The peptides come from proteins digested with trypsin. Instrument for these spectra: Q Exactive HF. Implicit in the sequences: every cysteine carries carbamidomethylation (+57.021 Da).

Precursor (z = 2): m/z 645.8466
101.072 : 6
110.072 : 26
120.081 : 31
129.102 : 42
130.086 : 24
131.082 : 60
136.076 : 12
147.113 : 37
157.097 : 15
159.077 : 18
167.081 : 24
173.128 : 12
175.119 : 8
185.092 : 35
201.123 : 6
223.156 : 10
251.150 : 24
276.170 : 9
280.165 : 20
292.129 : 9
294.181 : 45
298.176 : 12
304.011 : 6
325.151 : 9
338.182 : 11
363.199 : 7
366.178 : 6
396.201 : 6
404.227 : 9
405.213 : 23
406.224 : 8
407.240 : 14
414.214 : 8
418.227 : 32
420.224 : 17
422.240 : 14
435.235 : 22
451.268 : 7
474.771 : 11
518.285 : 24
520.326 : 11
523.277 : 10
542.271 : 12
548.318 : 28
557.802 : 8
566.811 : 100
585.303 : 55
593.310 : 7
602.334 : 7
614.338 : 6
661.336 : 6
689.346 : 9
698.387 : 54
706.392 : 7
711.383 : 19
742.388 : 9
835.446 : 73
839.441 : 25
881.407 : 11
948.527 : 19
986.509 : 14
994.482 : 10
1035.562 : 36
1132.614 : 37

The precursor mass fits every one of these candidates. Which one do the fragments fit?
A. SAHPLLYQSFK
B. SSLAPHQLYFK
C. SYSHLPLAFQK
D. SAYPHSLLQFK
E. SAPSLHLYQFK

The answer is E.

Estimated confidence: 0.99
Explained peaks:
imm. Q 101.07
imm. H 110.07
imm. F 120.08
y1-H2O 129.10
y1-NH3 130.09
a2 131.08
imm. Y 136.08
y1 147.11
internal PS-CO 157.10
b2 159.08
internal PS-H2O 167.08
internal SL-CO 173.13
internal PS 185.09
internal SL 201.12
internal LH-CO 223.16
internal LH 251.15
y2-H2O 276.17
internal PSL-H2O 280.17
internal YQ 292.13
y2 294.18
internal PSL 298.18
b4-H2O 325.15
internal SLH 338.18
y3-H2O 404.23
y3-NH3 405.21
internal HLY 414.21
y6(2+) 418.23
y3 422.24
internal PSLH 435.24
internal SLHL 451.27
y7(2+) 474.77
y8(2+) 518.29
internal HLYQ 542.27
internal PSLHL 548.32
y9-H2O(2+) 557.80
y9(2+) 566.81
y4 585.30
b6 593.31
y10(2+) 602.33
y5 698.39
b7 706.39
internal PSLHLY 711.38
y6 835.45
y7 948.53
y8 1035.56
y9 1132.61